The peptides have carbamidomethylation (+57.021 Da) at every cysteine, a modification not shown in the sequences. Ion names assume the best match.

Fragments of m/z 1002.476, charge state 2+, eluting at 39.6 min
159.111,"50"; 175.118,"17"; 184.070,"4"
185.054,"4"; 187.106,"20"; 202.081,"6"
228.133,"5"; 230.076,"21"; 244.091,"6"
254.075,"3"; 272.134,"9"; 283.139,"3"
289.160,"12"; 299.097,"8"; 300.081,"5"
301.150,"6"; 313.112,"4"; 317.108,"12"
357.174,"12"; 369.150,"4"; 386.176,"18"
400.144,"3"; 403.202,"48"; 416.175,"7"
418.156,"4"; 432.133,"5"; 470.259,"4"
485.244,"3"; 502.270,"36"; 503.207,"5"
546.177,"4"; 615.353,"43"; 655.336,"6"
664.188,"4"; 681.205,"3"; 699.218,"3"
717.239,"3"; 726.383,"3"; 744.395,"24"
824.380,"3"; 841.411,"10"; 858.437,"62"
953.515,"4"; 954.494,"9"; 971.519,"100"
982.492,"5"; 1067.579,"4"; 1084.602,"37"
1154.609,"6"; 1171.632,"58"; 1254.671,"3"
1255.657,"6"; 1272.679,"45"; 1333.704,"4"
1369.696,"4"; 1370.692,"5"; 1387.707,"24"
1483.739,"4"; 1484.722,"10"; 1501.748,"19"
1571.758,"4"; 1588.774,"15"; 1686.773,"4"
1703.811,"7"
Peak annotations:
m/z 159.11: a2
m/z 175.12: y1
m/z 184.07: internal-SN-H2O
m/z 187.11: b2
m/z 202.08: internal-SN
m/z 228.13: internal-LN
m/z 230.08: internal-ND
m/z 244.09: internal-NE
m/z 272.13: y2-NH3
m/z 283.14: b3-H2O
m/z 289.16: y2
m/z 299.10: internal-NDS-H2O
m/z 301.15: b3
m/z 317.11: internal-NDS
m/z 357.17: internal-LNE
m/z 386.18: y3-NH3
m/z 403.20: y3
m/z 416.18: b4
m/z 418.16: internal-SNDT
m/z 432.13: internal-DSND
m/z 470.26: internal-ILNE
m/z 485.24: y4-NH3
m/z 502.27: y4
m/z 503.21: b5
m/z 615.35: y5
m/z 726.38: y6-H2O
m/z 744.40: y6
m/z 841.41: y7-NH3
m/z 858.44: y7
m/z 953.52: y8-H2O
m/z 954.49: y8-NH3
m/z 971.52: y8
m/z 1067.58: y9-NH3
m/z 1084.60: y9
m/z 1154.61: y10-NH3
m/z 1171.63: y10
m/z 1254.67: y11-H2O
m/z 1255.66: y11-NH3
m/z 1272.68: y11
m/z 1369.70: y12-H2O
m/z 1370.69: y12-NH3
m/z 1387.71: y12
m/z 1483.74: y13-H2O
m/z 1484.72: y13-NH3
m/z 1501.75: y13
m/z 1571.76: y14-NH3
m/z 1588.77: y14
m/z 1686.77: y15-NH3
m/z 1703.81: y15
First choice: SVNDSNDTSILNELVNNR
Conf.: 0.99
Source protein: PIN domain-containing protein (Fjoh_3658, A5FDQ3) | Taxon: Flavobacterium johnsoniae | Precursor neutral mass: 2002.937 Da

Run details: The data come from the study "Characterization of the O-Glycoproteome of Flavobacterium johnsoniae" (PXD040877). Organism(s): Flavobacterium johnsoniae UW101. Experimental condition: strain: UW101; material: soluble fraction; extract: SDS-PAGE gel bands, trypsin digest. Protease: trypsin. MS used: Orbitrap Fusion Lumos.